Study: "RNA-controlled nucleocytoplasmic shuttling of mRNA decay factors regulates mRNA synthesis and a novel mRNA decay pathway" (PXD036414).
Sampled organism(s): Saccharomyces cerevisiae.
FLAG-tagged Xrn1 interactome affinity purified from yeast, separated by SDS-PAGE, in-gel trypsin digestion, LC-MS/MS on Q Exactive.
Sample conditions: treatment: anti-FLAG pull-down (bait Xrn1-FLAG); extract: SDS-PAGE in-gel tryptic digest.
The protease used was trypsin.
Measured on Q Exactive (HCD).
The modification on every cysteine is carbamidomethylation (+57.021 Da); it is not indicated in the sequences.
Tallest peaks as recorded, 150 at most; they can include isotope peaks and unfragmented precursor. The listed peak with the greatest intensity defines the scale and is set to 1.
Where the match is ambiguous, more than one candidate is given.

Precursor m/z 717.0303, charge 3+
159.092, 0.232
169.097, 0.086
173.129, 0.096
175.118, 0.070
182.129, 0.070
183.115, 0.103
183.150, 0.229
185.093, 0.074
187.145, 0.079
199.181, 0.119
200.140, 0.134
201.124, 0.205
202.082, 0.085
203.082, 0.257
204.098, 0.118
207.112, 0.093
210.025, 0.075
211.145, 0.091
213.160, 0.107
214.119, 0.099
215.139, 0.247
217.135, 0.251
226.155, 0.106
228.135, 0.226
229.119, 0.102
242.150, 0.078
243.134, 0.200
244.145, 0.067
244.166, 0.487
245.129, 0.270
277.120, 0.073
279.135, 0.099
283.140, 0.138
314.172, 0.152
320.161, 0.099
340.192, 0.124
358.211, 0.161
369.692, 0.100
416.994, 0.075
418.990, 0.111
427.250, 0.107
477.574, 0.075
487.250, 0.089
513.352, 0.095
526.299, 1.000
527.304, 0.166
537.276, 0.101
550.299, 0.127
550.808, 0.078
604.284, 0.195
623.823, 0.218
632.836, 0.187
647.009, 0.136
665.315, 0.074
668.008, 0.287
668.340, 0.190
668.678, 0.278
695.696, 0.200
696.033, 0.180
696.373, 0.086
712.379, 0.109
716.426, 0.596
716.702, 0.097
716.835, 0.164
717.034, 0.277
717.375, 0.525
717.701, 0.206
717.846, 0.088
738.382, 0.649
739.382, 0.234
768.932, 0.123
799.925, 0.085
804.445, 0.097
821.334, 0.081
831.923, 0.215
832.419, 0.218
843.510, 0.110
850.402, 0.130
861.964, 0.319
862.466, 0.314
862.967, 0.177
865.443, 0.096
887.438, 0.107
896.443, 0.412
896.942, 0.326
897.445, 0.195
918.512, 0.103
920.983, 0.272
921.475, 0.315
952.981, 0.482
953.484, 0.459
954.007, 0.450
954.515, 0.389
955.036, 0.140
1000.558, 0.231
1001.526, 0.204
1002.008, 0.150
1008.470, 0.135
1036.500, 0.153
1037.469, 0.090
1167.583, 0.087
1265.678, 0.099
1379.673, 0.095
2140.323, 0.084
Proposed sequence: FPLEIRPFYTM[Oxidation]PDPANPK
Confidence: 0.99
Modified residues: oxidation on M11
Monoisotopic mass: 2148.0714 Da
Mass error: -1.1 ppm
Matched intensity: 49%
Backbone bonds with an ion: 12 of 17
From protein: Aspartate--tRNA ligase, cytoplasmic (DPS1, P04802)
Residues: 448-465
Taxon: Saccharomyces cerevisiae
Neutral mass: 2148.069 Da
Order not shown by the fragments: I5-P7, Y9-T10, P12-D13, P14-A15
Labelled peaks: a_2 217.14, y_2-H2O 226.16, y_2 244.17, b_2 245.13, int(PAN) 283.14, b_3 358.21, y_7++ 369.69, b_7++ 427.25, b_4 487.25, y_5 526.30, y_5 13C 527.30, b_10-H2O++ 623.82, b_10++ 632.84, y_17+++ 668.01, y_17+++ 13C 668.34, y_17+++ 13C2 668.68, precursor-CH4SO+++ 695.70, precursor-CH4SO+++ 13C 696.03, precursor-CH4SO+++ 13C2 696.37, precursor+++ 717.03, precursor+++ 13C 717.38, y_7 738.38, y_7 13C 739.38, y_14-CH4SO++ 799.93, y_14++ 831.92, y_14++ 13C 832.42, b_15-H2O++ 887.44, b_15++ 896.44, b_15++ 13C 896.94, b_15++ 13C2 897.45, y_16-CH4SO++ 920.98, y_16++ 952.98, y_16++ 13C 953.48, b_8 1000.56, y_17++ 1001.53, b_17++ 1002.01